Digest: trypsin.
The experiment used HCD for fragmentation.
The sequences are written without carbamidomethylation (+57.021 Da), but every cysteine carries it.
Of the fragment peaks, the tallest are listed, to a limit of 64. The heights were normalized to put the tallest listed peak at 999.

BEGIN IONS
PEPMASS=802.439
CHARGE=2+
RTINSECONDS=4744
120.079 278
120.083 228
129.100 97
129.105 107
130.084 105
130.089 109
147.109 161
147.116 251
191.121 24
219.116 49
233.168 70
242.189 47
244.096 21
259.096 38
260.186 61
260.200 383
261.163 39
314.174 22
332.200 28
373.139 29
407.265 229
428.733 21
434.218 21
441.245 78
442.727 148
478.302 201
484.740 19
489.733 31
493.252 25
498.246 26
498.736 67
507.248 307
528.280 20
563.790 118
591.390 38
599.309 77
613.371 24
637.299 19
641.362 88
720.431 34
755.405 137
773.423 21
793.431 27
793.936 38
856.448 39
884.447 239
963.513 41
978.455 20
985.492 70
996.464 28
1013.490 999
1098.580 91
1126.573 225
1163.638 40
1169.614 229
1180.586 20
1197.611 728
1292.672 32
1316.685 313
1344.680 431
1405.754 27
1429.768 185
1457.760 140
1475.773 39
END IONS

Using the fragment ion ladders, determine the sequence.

The neutral mass calculated from the precursor m/z 802.439 and charge 2+ is 1602.863 Da.

Series: y; read from: C-terminus; start: water plus a proton (19.018):
y2 260.200: +241.182 = a gap that may be K + L/I (this step gives no order)
y3 407.265: +147.065 = F
y4 478.302: +71.037 = A
y5 591.390: +113.088 = L/I
y6 720.431: +129.041 = E
y8 963.513: +243.082 = a gap that may be D + Q, or E + N, or G + W (this step gives no order)
y10 1163.638: +200.125 = a gap that may be L/I + S, or T + V (this step gives no order)
y11 1292.672: +129.034 = E
y12 1405.754: +113.082 = L/I
Subtracting the last y ion from MH+: 198.12 = a gap that may be P + T (this step gives no order)

b ions, from the N-terminus, starting at a proton (1.007):
b(n) 441.245: +440.238 = a gap that this step does not resolve
b(n) 528.280: +87.035 = S
b(n) 641.362: +113.082 = L/I
b(n) 755.405: +114.043 = N
b(n) 884.447: +129.042 = E
b(n) 1013.490: +129.043 = E
b(n) 1126.573: +113.083 = L/I
b(n) 1197.611: +71.038 = A
b(n) 1344.680: +147.069 = F
b(n) 1457.760: +113.080 = L/I
Subtract the last b ion from the whole peptide (MH+, less water): 128.10 = K

What the steps support is <gap 198.12>LESLNEELAFLK; they leave the rest open. Mass does not tell L from I, so L stands for either.

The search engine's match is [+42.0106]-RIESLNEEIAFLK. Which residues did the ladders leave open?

198.12 = [+42.0106]-R (calculated 198.112)
Calculated mass 1602.862 Da; observed 1602.863 Da.

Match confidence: near certain
Identified fragments:
- immonium F, 120.079
- y1-NH3, 130.089
- y2, 260.200
- y3, 407.265
- b7-NH3++, 434.218
- b3, 441.245
- b7++, 442.727
- y4, 478.302
- b8-H2O++, 498.246
- b8-NH3++, 498.736
- b8++, 507.248
- b4, 528.280
- b9++, 563.790
- y5, 591.390
- b10++, 599.309
- a5, 613.371
- b5, 641.362
- y6, 720.431
- b6, 755.405
- parent-H2O++, 793.431
- parent-H2O++ iso1, 793.936
- a7, 856.448
- b7, 884.447
- y8, 963.513
- a8, 985.492
- b8-NH3, 996.464
- b8, 1013.490
- a9, 1098.580
- b9, 1126.573
- y10, 1163.638
- a10, 1169.614
- b10-NH3, 1180.586
- b10, 1197.611
- y11, 1292.672
- a11, 1316.685
- b11, 1344.680
- y12, 1405.754
- a12, 1429.768
- b12, 1457.760